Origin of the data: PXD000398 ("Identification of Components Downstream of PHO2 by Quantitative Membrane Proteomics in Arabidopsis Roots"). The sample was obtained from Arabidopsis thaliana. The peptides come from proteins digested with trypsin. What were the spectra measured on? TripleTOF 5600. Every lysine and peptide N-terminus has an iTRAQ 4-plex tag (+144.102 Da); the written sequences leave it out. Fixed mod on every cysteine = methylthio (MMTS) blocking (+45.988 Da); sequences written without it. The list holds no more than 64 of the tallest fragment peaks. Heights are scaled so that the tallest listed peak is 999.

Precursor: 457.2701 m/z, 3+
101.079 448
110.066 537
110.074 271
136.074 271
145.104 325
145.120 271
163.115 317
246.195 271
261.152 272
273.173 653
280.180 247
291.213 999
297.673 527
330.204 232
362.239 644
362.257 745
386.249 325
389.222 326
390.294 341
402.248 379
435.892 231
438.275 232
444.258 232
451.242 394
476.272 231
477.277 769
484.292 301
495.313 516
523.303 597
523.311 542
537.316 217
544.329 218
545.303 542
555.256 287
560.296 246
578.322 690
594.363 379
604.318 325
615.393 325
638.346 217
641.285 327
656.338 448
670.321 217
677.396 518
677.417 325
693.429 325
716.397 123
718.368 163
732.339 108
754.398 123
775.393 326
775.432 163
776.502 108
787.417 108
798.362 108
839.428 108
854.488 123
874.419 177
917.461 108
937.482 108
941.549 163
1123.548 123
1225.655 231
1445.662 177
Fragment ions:
y1 +K 291.21
y2 +A 362.26
y3 +D 477.28
y4 +T 578.32
y5 +V 677.40
b2 +QL 386.25
b3 +H 523.31
b4^2 +A 297.67
b5 +V 693.43
a3 495.31
Suggested sequence: QLHAVVTDAK - 99%
Modifications: only the fixed ones
Formula: C55[13C]6H104N16[15N]2O17
Calculated mass: 1368.7969 Da
Mass error: -6.1 ppm
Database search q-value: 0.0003
Neutral mass: 1368.788 Da
Order taken from the database: Q1-L2